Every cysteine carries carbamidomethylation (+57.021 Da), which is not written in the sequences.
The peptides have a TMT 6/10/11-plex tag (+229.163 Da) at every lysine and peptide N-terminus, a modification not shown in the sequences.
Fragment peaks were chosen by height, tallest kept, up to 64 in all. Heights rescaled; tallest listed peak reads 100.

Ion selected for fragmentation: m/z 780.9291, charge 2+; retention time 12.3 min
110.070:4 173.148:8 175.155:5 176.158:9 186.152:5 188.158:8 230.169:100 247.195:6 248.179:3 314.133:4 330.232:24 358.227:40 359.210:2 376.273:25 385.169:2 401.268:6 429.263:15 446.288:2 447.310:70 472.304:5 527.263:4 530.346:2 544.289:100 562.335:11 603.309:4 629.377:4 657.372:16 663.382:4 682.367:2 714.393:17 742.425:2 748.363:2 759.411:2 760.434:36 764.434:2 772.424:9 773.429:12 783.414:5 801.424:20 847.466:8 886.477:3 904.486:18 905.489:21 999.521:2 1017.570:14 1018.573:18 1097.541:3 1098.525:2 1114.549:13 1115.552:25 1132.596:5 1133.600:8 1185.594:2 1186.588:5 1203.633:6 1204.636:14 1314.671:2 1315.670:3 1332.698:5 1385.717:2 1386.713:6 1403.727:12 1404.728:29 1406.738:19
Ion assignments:
y1 376.273
y2 447.310
y3 562.335
y4 663.382
y5 760.434
y6 847.466
y7 904.486
y8 1017.570
y9 1132.596
y10 1203.633
b1 358.227
b2 429.263
b3 544.289
b4 657.372
b5 714.393
b6 801.424
b8 999.521
b9 1114.549
b10 1185.594
y5-H2O 742.425
y7-H2O 886.477
b3-NH3 527.263
b6-H2O 783.414
a1 330.232
a2 401.268
a4 629.377
a6 773.429
int(PTN(+0.98)) 314.133
int(PTN(+0.98)A) 385.169
tag ion 230.169
y7 iso1 905.489
Potential peptides:
  QADIGSPTN(+0.98)AK, 99%
Molecular formula: C61[13C]8H115N15[15N]2O23; Mass error: -8.0 ppm; Matched intensity: 72%; Bond coverage: 10 of 10; Measured neutral mass: 1559.844 Da

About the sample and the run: The digesting enzyme was trypsin. Fragment ions were generated by HCD.